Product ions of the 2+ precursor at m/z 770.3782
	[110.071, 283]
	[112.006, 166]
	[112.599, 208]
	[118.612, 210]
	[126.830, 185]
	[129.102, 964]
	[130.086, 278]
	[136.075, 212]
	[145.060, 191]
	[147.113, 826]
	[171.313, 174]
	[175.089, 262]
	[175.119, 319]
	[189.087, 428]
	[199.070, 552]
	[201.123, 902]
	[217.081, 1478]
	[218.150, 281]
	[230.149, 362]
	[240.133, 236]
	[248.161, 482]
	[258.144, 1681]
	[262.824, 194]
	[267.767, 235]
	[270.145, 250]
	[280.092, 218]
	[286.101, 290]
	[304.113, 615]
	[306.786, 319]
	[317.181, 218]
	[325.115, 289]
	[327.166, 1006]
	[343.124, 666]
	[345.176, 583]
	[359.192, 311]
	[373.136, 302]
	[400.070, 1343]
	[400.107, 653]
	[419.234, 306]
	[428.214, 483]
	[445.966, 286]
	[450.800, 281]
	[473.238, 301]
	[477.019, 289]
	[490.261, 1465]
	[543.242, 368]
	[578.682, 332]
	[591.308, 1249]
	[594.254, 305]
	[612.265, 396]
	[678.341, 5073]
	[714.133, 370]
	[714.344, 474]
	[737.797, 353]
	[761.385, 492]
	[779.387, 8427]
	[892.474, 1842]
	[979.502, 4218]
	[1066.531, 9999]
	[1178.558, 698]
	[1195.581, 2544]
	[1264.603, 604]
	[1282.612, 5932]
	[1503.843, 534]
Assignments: 1066.531 = y10, 779.387 = y7, 1282.612 = y12, 678.341 = y6, 979.502 = y9, 1195.581 = y11, 892.474 = y8, 258.144 = b3, 217.081 = int SE, 490.261 = y4, 591.308 = y5, 327.166 = b4-18, 129.102 = y1-18, 201.123 = int IS, 147.113 = y1, 1178.558 = y11-17, 304.113 = int SES, 1264.603 = y12-18, 345.176 = b4, 199.070 = int SE-18, 248.161 = y2, 189.087 = int TS, 543.242 = b6-18, 230.149 = a3, 359.192 = y3-17, 473.238 = y4-17, 286.101 = int SES-18, 130.086 = y1-17, 240.133 = b3-18, 317.181 = a4, 145.060 = b2
Ranked matches:
#1 SGISESSLTSTNQTK [confident, 99%]
Chemical formula: C61H106N18O28 | Precursor error: -0.4 ppm | Bond coverage: 12 of 14 | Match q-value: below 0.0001 | Neutral mass: 1538.742 Da

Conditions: The sample was prepared from Schistosoma mansoni. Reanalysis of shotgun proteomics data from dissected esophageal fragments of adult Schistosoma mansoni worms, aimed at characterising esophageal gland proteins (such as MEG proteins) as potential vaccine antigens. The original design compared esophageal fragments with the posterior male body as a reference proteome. Sample conditions: material: esophageal fragment of adult worm; time: adult, 45 days after mouse infection. Proteins were proteolysed with trypsin. The instrument in this experiment was Q Exactive HF.